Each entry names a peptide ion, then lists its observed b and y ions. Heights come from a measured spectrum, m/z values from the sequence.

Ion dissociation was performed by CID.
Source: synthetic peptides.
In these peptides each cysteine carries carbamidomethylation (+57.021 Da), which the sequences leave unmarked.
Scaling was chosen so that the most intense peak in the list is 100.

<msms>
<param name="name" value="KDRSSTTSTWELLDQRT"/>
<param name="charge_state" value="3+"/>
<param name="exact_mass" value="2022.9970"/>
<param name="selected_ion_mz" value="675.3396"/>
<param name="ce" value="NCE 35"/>
<masses>276.167 316.672 373.214 388.698 400.230 404.225 432.215 482.738 487.262 519.252 530.775 574.294 575.778 581.299 624.815 632.336 640.299 696.841 745.420 753.383 776.390 810.897 812.894 863.422 874.463 890.945 948.458 952.977 964.469 1060.542 1150.549 1161.590 1279.591</masses>
<heights>3 3 1 2 3 53 2 9 1 45 4 2 19 3 4 57 38 42 53 45 4 100 2 3 39 5 8 3 5 9 3 2 2</heights>
<assignment>"y2" "y5²⁺" "y6²⁺" "b7²⁺" "b3" "y3" "b8²⁺" "b9²⁺" "b4" "y4" "y8²⁺" "b5" "b10²⁺" "y9²⁺" "y10²⁺" "y5" "b11²⁺" "b12²⁺" "y6" "b13²⁺" "b7" "b14²⁺" "y14²⁺" "b8" "y7" "y15²⁺" "y16²⁺" "b16²⁺" "b9" "y8" "b10" "y9" "b11"</assignment>
</msms>

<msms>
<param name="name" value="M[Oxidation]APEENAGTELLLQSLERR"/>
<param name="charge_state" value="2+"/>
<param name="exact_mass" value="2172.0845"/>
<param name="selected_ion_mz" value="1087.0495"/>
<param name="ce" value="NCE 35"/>
<masses>800.444 864.966 978.013 1046.410</masses>
<heights>80 80 60 100</heights>
<assignment>"y14²⁺" "y15²⁺" "y17²⁺" "b10"</assignment>
</msms>

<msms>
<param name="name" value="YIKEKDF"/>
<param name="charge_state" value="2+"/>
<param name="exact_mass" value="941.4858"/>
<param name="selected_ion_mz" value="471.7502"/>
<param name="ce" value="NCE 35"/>
<masses>166.086 277.155 281.113 331.697 333.676 389.211 390.219 405.250 409.208 534.292 538.251 662.387 666.346 777.414 779.430</masses>
<heights>5 17 7 1 11 20 14 4 5 6 14 8 100 8 6</heights>
<assignment>"y1" "b2" "y2" "b5²⁺" "y5²⁺" "b6²⁺" "y6²⁺" "b3" "y3" "b4" "y4" "b5" "y5" "b6" "y6"</assignment>
</msms>

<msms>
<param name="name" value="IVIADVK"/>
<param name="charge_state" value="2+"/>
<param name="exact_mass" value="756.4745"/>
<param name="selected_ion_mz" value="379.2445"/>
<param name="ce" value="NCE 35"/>
<masses>213.160 246.181 326.244 361.208 432.245 512.308 545.329 644.398</masses>
<heights>42 18 3 1 5 14 100 4</heights>
<assignment>"b2" "y2" "b3" "y3" "y4" "b5" "y5" "y6"</assignment>
</msms>

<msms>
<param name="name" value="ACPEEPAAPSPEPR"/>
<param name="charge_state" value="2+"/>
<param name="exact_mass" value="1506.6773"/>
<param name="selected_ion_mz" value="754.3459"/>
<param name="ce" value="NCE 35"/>
<masses>232.075 272.172 498.267 587.213 638.812 682.352 718.827 826.340 921.479 1010.425 1050.521 1236.520 1276.617</masses>
<heights>2 2 3 10 100 21 2 16 28 2 3 3 17</heights>
<assignment>"b2" "y2" "y4" "b5" "y12²⁺" "y6" "y13²⁺" "b8" "y9" "b10" "y10" "b12" "y12"</assignment>
</msms>

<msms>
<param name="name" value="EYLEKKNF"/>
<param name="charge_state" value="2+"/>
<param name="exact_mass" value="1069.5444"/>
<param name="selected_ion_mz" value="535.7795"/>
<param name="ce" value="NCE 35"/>
<masses>166.086 268.663 280.129 293.113 332.171 333.184 389.727 396.219 406.197 408.224 453.240 471.258 663.335 665.362 778.446 791.430 905.473 941.509</masses>
<heights>8 3 12 20 2 4 19 2 9 17 100 44 3 31 45 19 11 2</heights>
<assignment>"y1" "y4²⁺" "y2" "b2" "b5²⁺" "y5²⁺" "y6²⁺" "b6²⁺" "b3" "y3" "b7²⁺" "y7²⁺" "b5" "y5" "y6" "b6" "b7" "y7"</assignment>
</msms>

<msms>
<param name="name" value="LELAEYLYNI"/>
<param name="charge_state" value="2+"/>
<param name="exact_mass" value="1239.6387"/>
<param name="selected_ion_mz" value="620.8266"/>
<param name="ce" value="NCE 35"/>
<masses>243.134 246.145 356.218 409.208 427.255 522.292 556.298 685.356 719.361 814.398 832.445 885.435 995.508 998.519 1109.551 1127.562</masses>
<heights>8 19 7 27 11 79 95 100 78 14 44 4 40 4 18 2</heights>
<assignment>"b2" "y2" "b3" "y3" "b4" "y4" "b5" "y5" "b6" "y6" "b7" "y7" "b8" "y8" "b9" "y9"</assignment>
</msms>

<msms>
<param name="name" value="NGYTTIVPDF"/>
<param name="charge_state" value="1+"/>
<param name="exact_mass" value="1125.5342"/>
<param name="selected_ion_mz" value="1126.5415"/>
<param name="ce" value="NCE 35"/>
<masses>335.135 378.166 436.183 477.234 537.230 590.318 650.314 691.366 749.383 792.414 846.436 961.463</masses>
<heights>2 6 2 18 2 1 20 2 100 2 2 8</heights>
<assignment>"b3" "y3" "b4" "y4" "b5" "y5" "b6" "y6" "b7" "y7" "b8" "b9"</assignment>
</msms>

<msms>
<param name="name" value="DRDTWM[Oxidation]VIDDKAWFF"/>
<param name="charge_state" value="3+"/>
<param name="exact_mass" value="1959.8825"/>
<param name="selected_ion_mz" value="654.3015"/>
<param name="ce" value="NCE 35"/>
<masses>313.155 411.166 460.700 499.234 517.242 521.256 570.271 574.756 674.289 696.317 731.835 813.393 821.325 824.875 898.409 920.393 928.420 1033.477 1041.504</masses>
<heights>9 2 7 2 8 2 2 1 1 2 8 2 2 59 100 5 10 2 2</heights>
<assignment>"y2" "b6²⁺" "b7²⁺" "y3" "b8²⁺" "y8²⁺" "y4" "b9²⁺" "b5" "b11²⁺" "b12²⁺" "y6" "b6" "b13²⁺" "b14²⁺" "b7" "y7" "b8" "y8"</assignment>
</msms>

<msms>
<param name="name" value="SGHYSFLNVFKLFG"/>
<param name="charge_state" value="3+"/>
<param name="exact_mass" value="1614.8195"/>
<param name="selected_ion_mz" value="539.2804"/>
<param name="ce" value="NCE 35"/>
<masses>223.108 282.120 306.181 336.192 355.715 396.687 412.737 445.183 453.709 464.287 469.279 503.243 576.777 611.355 640.825 679.283 697.367 710.424 736.390 770.901 792.367 824.466 906.410</masses>
<heights>6 1 1 1 17 18 23 30 21 19 10 76 4 100 6 6 47 20 2 28 17 19 15</heights>
<assignment>"y2" "b3" "y5²⁺" "y3" "y6²⁺" "b7²⁺" "y7²⁺" "b4" "b8²⁺" "y4" "y8²⁺" "b9²⁺" "b10²⁺" "y5" "b11²⁺" "b6" "b12²⁺" "y6" "y12²⁺" "b13²⁺" "b7" "y7" "b8"</assignment>
</msms>

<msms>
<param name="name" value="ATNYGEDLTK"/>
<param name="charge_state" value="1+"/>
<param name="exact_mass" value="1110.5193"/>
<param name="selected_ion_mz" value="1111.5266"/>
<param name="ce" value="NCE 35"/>
<masses>361.245 450.198 476.271 507.220 605.314 636.262 662.336 751.289 825.399 864.373 939.442 965.421 1040.490</masses>
<heights>27 15 71 7 22 12 91 40 100 36 75 40 16</heights>
<assignment>"y3" "b4" "y4" "b5" "y5" "b6" "y6" "b7" "y7" "b8" "y8" "b9" "y9"</assignment>
</msms>